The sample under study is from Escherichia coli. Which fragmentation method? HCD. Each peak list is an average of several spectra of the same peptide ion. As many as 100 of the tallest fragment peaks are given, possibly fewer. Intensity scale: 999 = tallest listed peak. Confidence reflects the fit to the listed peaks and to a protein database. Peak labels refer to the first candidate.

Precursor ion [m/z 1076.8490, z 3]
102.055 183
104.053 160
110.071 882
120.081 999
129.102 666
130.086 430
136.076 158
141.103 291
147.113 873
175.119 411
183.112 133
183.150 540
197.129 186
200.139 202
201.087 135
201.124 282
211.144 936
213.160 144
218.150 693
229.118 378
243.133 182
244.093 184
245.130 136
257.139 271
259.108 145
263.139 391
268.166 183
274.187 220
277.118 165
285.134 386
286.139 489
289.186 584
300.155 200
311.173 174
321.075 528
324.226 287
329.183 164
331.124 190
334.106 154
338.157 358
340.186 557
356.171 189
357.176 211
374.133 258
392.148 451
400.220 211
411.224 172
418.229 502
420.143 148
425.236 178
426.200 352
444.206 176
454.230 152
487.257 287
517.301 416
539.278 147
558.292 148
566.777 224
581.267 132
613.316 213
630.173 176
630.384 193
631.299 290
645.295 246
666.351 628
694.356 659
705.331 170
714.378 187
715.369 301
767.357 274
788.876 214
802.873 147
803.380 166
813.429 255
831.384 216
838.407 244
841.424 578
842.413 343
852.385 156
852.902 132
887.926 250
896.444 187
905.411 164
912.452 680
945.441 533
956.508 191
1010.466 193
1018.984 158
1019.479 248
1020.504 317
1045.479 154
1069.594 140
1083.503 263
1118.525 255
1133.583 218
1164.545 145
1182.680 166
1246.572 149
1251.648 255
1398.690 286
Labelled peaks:
| m/z | ion |
|---|---|
| 147.113 | y1 +K |
| 218.150 | y2 +A |
| 289.186 | y3 +A |
| 418.229 | y4 +E |
| 517.301 | y5 +V |
| 630.384 | y6 +L |
| 229.118 | b2 +LD |
| 286.139 | b3 +G |
| 357.176 | b4 +A |
| 444.206 | b5 +S |
| 694.356 | b7 +LH |
| 841.424 | b8 +F |
| 912.452 | b9 +A |
| 645.295 | b12^2+ +PLE[+37.9559] |
| 767.357 | b14^2+ +FP |
| 802.873 | b15^2+ +A |
| 887.926 | b17^2+ +VA |
| 945.441 | b18^2+ +D |
| 1018.984 | b19^2+ +F |
| 1083.503 | b20^2+ +E |
| 129.102 | y1-H2O |
| 130.086 | y1-NH3 |
| 200.139 | y2-H2O |
| 400.220 | y4-H2O |
| 1045.479 | y19-NH3^2+ |
| 426.200 | b5-H2O |
| 539.278 | b6-H2O |
| 201.124 | a2 |
| 329.183 | a4 |
| 666.351 | a7 |
| 813.429 | a8 |
| 183.150 | internal PL-CO |
| 201.087 | internal EA |
| 211.144 | internal PL |
| 213.160 | internal LV |
| 244.093 | internal DGA |
| 245.130 | internal FP |
| 257.139 | internal HF-CO |
| 259.108 | internal FE-H2O |
| 268.166 | internal PAV |
| 277.118 | internal FE |
| 285.134 | internal HF |
| 300.155 | internal VEA |
| 331.124 | internal DGAS |
| 356.171 | internal HFA |
| 374.133 | internal DFE-H2O |
| 392.148 | internal DFE |
| 454.230 | internal PAVAD |
| 102.055 | Imm-E |
| 110.071 | Imm-H |
| 120.081 | Imm-F |
| 803.380 | b15^2+ isotope |
| 1019.479 | b19^2+ isotope |
Suggested sequence: LDGASLHFAPLEFPAVADFEC[+57.0215]TTALVEAAK plus a potassium ion in place of a proton (+37.956 Da), site not determined [99%]